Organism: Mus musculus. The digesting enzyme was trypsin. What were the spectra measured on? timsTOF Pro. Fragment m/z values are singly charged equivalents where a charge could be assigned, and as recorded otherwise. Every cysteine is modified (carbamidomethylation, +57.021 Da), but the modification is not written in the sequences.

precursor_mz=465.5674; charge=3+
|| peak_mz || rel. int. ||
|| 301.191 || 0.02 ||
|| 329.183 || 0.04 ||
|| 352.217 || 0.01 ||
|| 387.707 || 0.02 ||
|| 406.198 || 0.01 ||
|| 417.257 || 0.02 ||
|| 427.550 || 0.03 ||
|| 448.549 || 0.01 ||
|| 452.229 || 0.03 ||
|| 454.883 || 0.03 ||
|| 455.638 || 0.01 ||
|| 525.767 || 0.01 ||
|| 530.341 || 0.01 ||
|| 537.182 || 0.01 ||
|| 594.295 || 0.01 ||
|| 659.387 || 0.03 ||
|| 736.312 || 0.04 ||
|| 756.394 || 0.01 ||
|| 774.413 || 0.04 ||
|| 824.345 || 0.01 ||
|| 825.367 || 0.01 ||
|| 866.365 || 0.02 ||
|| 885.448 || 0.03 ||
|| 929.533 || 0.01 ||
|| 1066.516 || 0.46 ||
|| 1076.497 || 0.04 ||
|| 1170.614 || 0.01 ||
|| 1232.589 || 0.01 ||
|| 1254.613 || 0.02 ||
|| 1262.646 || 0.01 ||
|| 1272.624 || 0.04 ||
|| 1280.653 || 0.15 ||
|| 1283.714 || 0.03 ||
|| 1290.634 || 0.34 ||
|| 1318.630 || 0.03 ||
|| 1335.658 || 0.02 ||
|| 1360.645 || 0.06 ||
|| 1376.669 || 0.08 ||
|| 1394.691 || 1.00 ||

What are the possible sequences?
NK(hib)YEDEINKR (0.90)

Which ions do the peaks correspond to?
parent at 1394.691 | y8 at 1066.516 | y9 at 1280.653 | b5 at 736.312 | y6 at 774.413 | b2 at 329.183 | y7++ at 452.229 | y5 at 659.387 | y7-H2O at 885.448 | y6++ at 387.707 | a2 at 301.191 | y3 at 417.257 | y4 at 530.341 | int(YEDE) at 537.182 | y6-H2O at 756.394 | y9-H2O at 1262.646

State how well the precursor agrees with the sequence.
Calc. m/z 465.5685, error -2.4 ppm.